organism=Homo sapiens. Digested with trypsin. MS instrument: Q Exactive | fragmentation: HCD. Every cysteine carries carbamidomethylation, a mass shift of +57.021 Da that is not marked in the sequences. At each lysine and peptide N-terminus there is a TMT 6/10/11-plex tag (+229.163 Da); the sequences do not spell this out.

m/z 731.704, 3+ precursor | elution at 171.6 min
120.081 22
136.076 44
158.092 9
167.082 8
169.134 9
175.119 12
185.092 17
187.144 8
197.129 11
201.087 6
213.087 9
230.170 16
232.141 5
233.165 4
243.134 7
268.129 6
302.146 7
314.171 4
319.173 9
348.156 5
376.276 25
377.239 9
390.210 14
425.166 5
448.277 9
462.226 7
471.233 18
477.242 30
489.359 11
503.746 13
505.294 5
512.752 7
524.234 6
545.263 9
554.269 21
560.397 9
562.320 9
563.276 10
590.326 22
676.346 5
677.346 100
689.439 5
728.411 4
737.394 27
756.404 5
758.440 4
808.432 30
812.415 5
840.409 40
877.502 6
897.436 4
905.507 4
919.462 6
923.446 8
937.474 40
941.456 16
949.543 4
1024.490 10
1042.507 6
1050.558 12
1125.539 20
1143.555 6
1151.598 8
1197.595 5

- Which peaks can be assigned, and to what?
  175.119: y1
232.141: y2
319.173: y3
390.210: y4
477.242: y5
590.326: y6
737.394: y7
808.432: y8
937.474: y9
1050.558: y10
1151.598: y11
377.239: b1
448.277: b2
505.294: b3
562.320: b4
677.346: b5
840.409: b6
941.456: b7
1042.507: b8
1143.555: b9
158.092: y1-NH3
302.146: y3-NH3
919.462: y9-H2O
923.446: b7-H2O
1024.490: b8-H2O
1125.539: b9-H2O
812.415: a6
201.087: EA internal
243.134: IE internal
314.171: IEA internal
348.156: EAF internal
120.081: immonium F
136.076: immonium Y
230.170: whole tag

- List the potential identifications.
  FAGGDYTTTIEAFISASGR - confident

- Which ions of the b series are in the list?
  b1, b2, b3, b4, b5, b6, b7, b8 and b9.

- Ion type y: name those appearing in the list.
  y1, y2, y3, y4, y5, y6, y7, y8, y9, y10 and y11.